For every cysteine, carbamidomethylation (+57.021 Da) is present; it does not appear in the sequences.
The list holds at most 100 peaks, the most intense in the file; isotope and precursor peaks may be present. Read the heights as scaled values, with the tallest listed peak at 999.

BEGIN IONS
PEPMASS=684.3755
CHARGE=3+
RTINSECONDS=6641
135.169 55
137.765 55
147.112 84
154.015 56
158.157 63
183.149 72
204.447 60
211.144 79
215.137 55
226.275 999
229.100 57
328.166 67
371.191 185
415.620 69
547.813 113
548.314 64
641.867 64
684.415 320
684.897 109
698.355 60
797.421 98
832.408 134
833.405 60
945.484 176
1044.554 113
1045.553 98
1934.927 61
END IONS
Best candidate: IEQVPMVPLVLDDAVEGVK, 90%
Modified residues: none; Theoretical neutral mass: 2050.1020 Da; Precursor error: +1.3 ppm; Backbone bonds with an ion: 7 of 18; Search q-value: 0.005; Taxon: Chlamydomonas reinhardtii
Peak assignments: 147.112 -> y1, 832.408 -> y8, 945.484 -> y9, 1044.554 -> y10, 371.191 -> b3, 698.355 -> b6, 797.421 -> b7, 215.137 -> a2, 328.166 -> internal VPM, 833.405 -> y8 isotope, 1045.553 -> y10 isotope

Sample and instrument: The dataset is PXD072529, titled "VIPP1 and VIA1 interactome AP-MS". Species in the dataset: Synechocystis sp. PCC 6803 and Chlamydomonas reinhardtii. Conditions of this sample: extract: co-immunoprecipitation eluate, in-gel trypsin digest. The proteins were cleaved with trypsin. Fragmentation by HCD.